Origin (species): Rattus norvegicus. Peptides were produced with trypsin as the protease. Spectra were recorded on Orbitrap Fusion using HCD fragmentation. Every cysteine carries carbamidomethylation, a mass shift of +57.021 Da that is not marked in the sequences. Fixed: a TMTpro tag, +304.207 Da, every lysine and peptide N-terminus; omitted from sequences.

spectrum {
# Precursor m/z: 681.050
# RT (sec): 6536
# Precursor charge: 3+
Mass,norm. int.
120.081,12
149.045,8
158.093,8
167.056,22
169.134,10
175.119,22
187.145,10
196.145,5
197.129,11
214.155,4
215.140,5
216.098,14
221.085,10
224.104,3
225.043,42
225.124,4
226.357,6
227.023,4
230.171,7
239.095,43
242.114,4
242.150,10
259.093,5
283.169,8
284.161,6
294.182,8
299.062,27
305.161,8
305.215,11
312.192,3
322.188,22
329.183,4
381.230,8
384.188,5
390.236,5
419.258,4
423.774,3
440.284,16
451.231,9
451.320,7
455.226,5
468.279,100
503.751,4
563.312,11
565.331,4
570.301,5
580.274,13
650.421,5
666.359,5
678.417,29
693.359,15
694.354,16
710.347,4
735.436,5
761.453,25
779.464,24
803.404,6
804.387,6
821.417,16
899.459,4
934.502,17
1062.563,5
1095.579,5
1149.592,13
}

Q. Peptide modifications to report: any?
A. None to report.

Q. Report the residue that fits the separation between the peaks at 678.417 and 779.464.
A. With a residue mass of 101.048, threonine (T) matches the gap of 101.047.

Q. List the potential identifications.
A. YPLTISQLQIEEFR
Probability correct: 99%

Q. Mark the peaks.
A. Imm-F at 120.081; y1-NH3 at 158.093; y1 at 175.119; int. LT-CO at 187.145; int. LT-H2O at 197.129; int. QL-CO at 214.155; int. LT at 215.140; int. SQ at 216.098; int. QL at 242.150; int. EE at 259.093; int. PLT-H2O at 294.182; y2-NH3 at 305.161; whole tag at 305.215; int. PLT at 312.192; y2 at 322.188; int. ISQ at 329.183; a1 at 440.284; y3 at 451.231; b1 at 468.279; b2 at 565.331; y4 at 580.274; a3 at 650.421; b3 at 678.417; y5 at 693.359; b4-H2O at 761.453; b4 at 779.464; y6-H2O at 803.404; y6-NH3 at 804.387; y6 at 821.417; y7 at 934.502; y8 at 1062.563; y9 at 1149.592

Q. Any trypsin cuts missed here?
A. No missed sites.